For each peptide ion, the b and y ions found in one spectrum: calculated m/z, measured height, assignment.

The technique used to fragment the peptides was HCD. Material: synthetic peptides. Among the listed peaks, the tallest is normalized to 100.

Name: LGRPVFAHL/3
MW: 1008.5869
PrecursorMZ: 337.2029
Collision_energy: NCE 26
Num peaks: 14
132.102 4 y1
269.161 24 y2
327.214 3 b3
340.198 6 y3
342.197 3 y6++
420.248 3 y7++
439.753 4 b8++
448.759 100 y8++
487.266 7 y4
523.335 4 b5
586.335 1 y5
670.404 2 b6
683.388 6 y6
741.441 5 b7

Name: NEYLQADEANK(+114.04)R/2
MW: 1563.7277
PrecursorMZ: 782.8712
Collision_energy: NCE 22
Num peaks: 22
175.119 12 y1
244.093 29 b2
407.156 81 b3
417.257 12 y2
520.240 46 b4
531.300 17 y3
579.797 10 y9++
602.337 17 y4
648.299 26 b5
661.328 65 y10++
719.336 25 b6
725.850 29 y11++
731.379 30 y5
834.363 11 b7
846.406 55 y6
917.444 83 y7
963.405 9 b8
1034.443 5 b9
1045.502 100 y8
1158.586 50 y9
1321.650 15 y10
1390.623 7 b11

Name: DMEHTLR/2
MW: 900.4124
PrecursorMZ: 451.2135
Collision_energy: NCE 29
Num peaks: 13
175.119 30 y1
247.075 31 b2
263.658 61 y4++
288.203 15 y2
328.180 23 y5++
376.117 4 b3
389.251 67 y3
393.700 33 y6++
513.176 8 b4
526.310 100 y4
614.224 4 b5
655.352 90 y5
786.393 2 y6

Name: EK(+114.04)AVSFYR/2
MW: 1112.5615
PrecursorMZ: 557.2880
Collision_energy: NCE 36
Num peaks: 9
175.119 18 y1
315.166 8 b5++
338.182 9 y2
372.188 4 b2
443.225 3 b3
485.251 15 y3
572.283 80 y4
671.351 52 y5
742.388 100 y6